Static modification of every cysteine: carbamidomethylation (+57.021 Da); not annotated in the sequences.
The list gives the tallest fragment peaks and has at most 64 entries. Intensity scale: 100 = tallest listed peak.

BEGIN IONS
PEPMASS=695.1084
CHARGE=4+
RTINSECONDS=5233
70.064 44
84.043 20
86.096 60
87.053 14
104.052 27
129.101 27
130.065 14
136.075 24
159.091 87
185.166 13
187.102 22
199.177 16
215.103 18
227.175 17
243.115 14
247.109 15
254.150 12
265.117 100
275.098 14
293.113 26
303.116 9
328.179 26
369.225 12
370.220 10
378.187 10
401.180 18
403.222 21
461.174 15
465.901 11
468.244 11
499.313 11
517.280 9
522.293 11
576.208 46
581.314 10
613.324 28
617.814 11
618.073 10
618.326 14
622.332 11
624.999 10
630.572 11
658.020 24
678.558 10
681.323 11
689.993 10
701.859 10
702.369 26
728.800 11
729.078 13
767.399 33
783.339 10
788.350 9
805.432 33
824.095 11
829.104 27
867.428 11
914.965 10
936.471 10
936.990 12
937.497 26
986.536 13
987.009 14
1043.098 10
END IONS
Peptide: EYWDVLVDAGVKPGVVNMPTTHPPR
Confidence: 90%
Mods: none
Chemical formula: C126H193N33O36S
Calculated monoisotopic mass: 2776.4007 Da
Error: +1.4 ppm
Share of listed intensity explained: 56%
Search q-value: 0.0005
Organism: Haloferax mediterranei
Order not fixed by the main ion series: E1-Y2, W3-L6, D8-K12, P13-N17, P19-H22, P23-R25
Ion assignments:
- y3, 369.225
- y7, 805.432
- y7^2, 403.222
- y8, 936.471
- y13^2, 701.859
- y13^3, 468.244
- y18^2, 936.990
- y18^3, 624.999
- y19^2, 986.536
- y19^3, 658.020
- y23^3, 829.104
- b2, 293.113
- b18^2, 987.009
- b2-18, 275.098
- b4-18, 576.208
- b6-18, 788.350
- a2, 265.117
- internal DV, 215.103
- internal PGV, 254.150
- internal WDV, 401.180
- imm P, 70.064
- imm E-18, 84.043
- imm L/I, 86.096
- imm M, 104.052
- imm Y, 136.075
- imm W, 159.091

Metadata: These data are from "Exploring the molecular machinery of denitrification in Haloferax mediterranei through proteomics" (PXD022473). The biological source of the sample is Haloferax mediterranei ATCC 33500. Experimental condition: strain: R-4 (ATCC 33500); material: membrane fraction (detergent micelles); genotype: wild type; treatment: anaerobic with 50 mM nitrate (denitrifying); time: 6 days anaerobic incubation; medium: 20% salt water with 0.5% yeast extract; extract: Triton X-100 solubilised membrane proteins; method: reversed-phase peptide LC, positive ESI QTOF, Auto MS/MS. Protein digestion was performed with trypsin. Fragmentation = CID.